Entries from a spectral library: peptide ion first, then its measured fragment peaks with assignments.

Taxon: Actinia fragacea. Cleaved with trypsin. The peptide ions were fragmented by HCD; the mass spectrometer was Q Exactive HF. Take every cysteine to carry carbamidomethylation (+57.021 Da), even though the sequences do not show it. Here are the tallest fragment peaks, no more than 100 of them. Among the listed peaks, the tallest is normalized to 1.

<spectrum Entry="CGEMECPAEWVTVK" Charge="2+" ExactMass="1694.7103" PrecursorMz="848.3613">
<mz>347.100 929.504 962.467 218.058 1089.535 373.217 815.434 702.349 574.291 898.471 456.171 1075.552 1218.579 147.112 347.227 438.160 133.042 1011.553 323.133 1349.619 478.140 632.372 446.296 1222.622 1273.644 187.071 603.238 615.331 487.259 1338.650 607.184 1337.643 127.050 298.139 102.055 175.118 258.107 120.080 129.102 341.144 1158.619 484.216 303.784 319.105 212.102 716.320 761.412 621.246 261.089 575.242 364.148 589.169 583.283 130.086 666.320 765.386 421.118 190.064 246.181 240.097 329.089 431.121 644.248 330.073 245.076 1374.695 201.032 458.167 684.334 201.122 624.208 230.113 217.081 767.210 1478.651 173.128 159.091 136.075 290.079 832.455 104.053 313.149 1064.345 826.354 1438.686 863.353 199.070 1200.560 585.226 450.145 976.435 169.096 243.079 743.312 169.060 130.065 871.434 392.152 173.092 103.276</mz>
<abundance>1.000 0.598 0.426 0.367 0.361 0.308 0.307 0.302 0.283 0.272 0.227 0.219 0.217 0.170 0.167 0.165 0.165 0.160 0.155 0.153 0.143 0.134 0.132 0.132 0.113 0.112 0.108 0.103 0.101 0.099 0.095 0.095 0.090 0.090 0.088 0.087 0.087 0.087 0.085 0.082 0.075 0.075 0.075 0.069 0.067 0.065 0.064 0.064 0.063 0.061 0.060 0.059 0.058 0.057 0.054 0.053 0.052 0.051 0.050 0.049 0.049 0.047 0.046 0.045 0.044 0.044 0.043 0.043 0.043 0.042 0.042 0.041 0.041 0.041 0.041 0.040 0.039 0.039 0.039 0.039 0.037 0.037 0.037 0.036 0.036 0.033 0.033 0.033 0.033 0.032 0.032 0.031 0.031 0.031 0.031 0.030 0.030 0.029 0.028 0.028</abundance>
<ion>"b3" "y8" "" "b2" "y9" "" "y7-NH3" "" "" "" "" "" "y10" "y1" "y3" "" "a1" "" "" "y11" "b4" "y5" "y4" "" "" "int. GE" "" "" "" "" "b5" "" "" "int. PAE" "E immonium" "" "" "" "y1-H2O" "" "" "int. PAEW" "" "a3" "" "" "y6" "" "int. EM" "" "" "b5-H2O" "int. PAEWV" "y1-NH3" "" "" "int. MEC" "a2" "y2" "" "b3-H2O" "" "" "" "" "" "" "int. ECPA" "int. PAEWVT" "int. VT" "" "" "" "b6" "y12" "int. VT-CO" "W immonium" "" "int. EC" "y7" "M immonium" "" "b9" "" "" "" "" "y10-H2O" "" "a4" "" "int. PA" "int. EM-H2O" "" "int. GE-H2O" "" "" "" "" ""</ion>
</spectrum>
Match probability: 99%

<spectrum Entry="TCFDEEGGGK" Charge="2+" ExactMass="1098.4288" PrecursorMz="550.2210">
<mz>838.354 119.081 691.286 129.102 318.176 262.085 769.426 120.081 576.259 110.071 227.048 209.977 226.154 204.134 147.112 133.042 102.055 447.217 234.090 280.110 130.086 136.075 101.071 414.233 145.096 601.339 169.097 261.155 141.102 347.100 385.217 366.164 672.374 697.383 488.254 558.248 129.066 499.695 591.310 998.384 175.118 186.123 171.076 159.076 261.122 276.100 187.071 244.092 218.059 533.198 820.343 532.213 564.276 533.269 673.274 258.144 429.206 272.171 477.247 318.144 185.164 240.134 856.454 213.086 210.022 724.314 378.178 233.127 491.190 209.102 115.086 423.132 913.477 297.192 784.411 203.066 755.343 187.107 256.128 310.149 143.081 717.364 173.128 216.098 774.369 218.149 155.081 542.268 201.087 259.092 231.096 263.102 190.063 255.145 141.065 438.771 897.782 104.053 434.207 266.159</mz>
<abundance>1.000 0.862 0.473 0.441 0.379 0.365 0.257 0.253 0.230 0.225 0.169 0.161 0.141 0.140 0.137 0.135 0.133 0.131 0.130 0.125 0.118 0.116 0.116 0.115 0.113 0.113 0.112 0.108 0.107 0.105 0.101 0.096 0.094 0.091 0.090 0.084 0.081 0.078 0.076 0.075 0.069 0.068 0.067 0.065 0.065 0.064 0.063 0.062 0.059 0.055 0.054 0.053 0.053 0.053 0.049 0.047 0.045 0.045 0.044 0.044 0.044 0.042 0.041 0.041 0.040 0.040 0.039 0.038 0.036 0.036 0.035 0.035 0.034 0.033 0.033 0.033 0.033 0.033 0.032 0.032 0.032 0.032 0.032 0.032 0.031 0.031 0.030 0.030 0.030 0.030 0.029 0.029 0.029 0.028 0.028 0.027 0.027 0.027 0.027 0.026</abundance>
<ion>"y8" "" "y7" "y1-H2O" "y4" "b2" "" "F immonium" "y6" "" "" "" "" "y2" "y1" "C(cam) immonium" "E immonium" "y5" "a2" "" "y1-NH3" "" "" "" "" "" "" "y3" "" "" "" "" "" "" "" "y6-H2O" "" "y9(2+)" "" "y9" "" "y2-H2O" "" "" "" "" "" "int. EGG" "" "" "y8-H2O" "" "" "" "y7-H2O" "" "y5-H2O" "" "" "" "" "" "" "" "" "" "" "" "" "" "" "int. CFD" "" "" "" "" "" "y2-NH3" "" "" "" "" "" "" "" "" "" "" "" "" "" "" "" "" "" "" "" "" "" ""</ion>
</spectrum>
Match probability: 99%

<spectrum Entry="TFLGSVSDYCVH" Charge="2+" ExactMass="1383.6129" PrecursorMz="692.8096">
<mz>221.127 175.118 234.144 360.157 376.196 249.122 371.205 305.160 300.169 464.251 104.053 675.358 333.212 561.814 780.294 209.987 1023.415 156.076 158.092 120.080 136.075 229.118 219.112 141.102 431.231 173.091 1136.502 272.175 129.102 657.350 254.149 415.174 191.118 562.276 216.133 578.238 1025.571 303.779 459.225 234.124 322.186 187.143 110.071 255.144 966.393 102.055 674.371 1122.621 879.367 513.286 393.222 147.112 490.279 173.100 447.192 101.071 201.122 203.121 346.141 187.107 332.162 258.144 528.246 159.091 235.107 534.219 112.087 616.813 318.146 230.077 546.256 217.096 745.384 329.632 325.184 583.321 177.101 215.137 217.082 579.288 597.435 169.133 1049.202 258.123 458.031 142.428 557.274 154.545 213.282 347.476 131.990 352.499 456.588 173.343 242.149 159.495</mz>
<abundance>1.000 0.929 0.921 0.816 0.753 0.602 0.531 0.487 0.485 0.463 0.429 0.407 0.392 0.360 0.352 0.334 0.300 0.274 0.272 0.249 0.246 0.213 0.187 0.179 0.175 0.174 0.162 0.161 0.158 0.146 0.145 0.140 0.138 0.133 0.124 0.124 0.122 0.121 0.119 0.118 0.109 0.107 0.106 0.104 0.098 0.095 0.094 0.093 0.091 0.090 0.090 0.089 0.088 0.087 0.086 0.086 0.085 0.083 0.082 0.079 0.078 0.078 0.077 0.076 0.076 0.073 0.071 0.069 0.069 0.069 0.067 0.065 0.064 0.061 0.060 0.060 0.059 0.059 0.059 0.058 0.055 0.055 0.054 0.054 0.054 0.054 0.053 0.051 0.051 0.051 0.051 0.050 0.050 0.049 0.048 0.047</abundance>
<ion>"a2" "" "" "" "" "b2" "" "" "" "" "" "" "" "" "y6" "" "y9" "y1" "" "F immonium" "Y immonium" "" "" "" "" "" "y10" "" "" "" "" "y3" "" "" "" "y4" "" "" "" "" "" "" "H immonium" "y2" "y8" "" "" "" "y7" "" "" "" "" "" "" "" "" "" "" "" "" "int. LGS" "" "" "" "" "" "" "" "" "" "" "" "" "" "" "" "" "" "" "" "" "" "" "" "" "" "" "" "" "" "" "" "" "" ""</ion>
</spectrum>
Match probability: 99%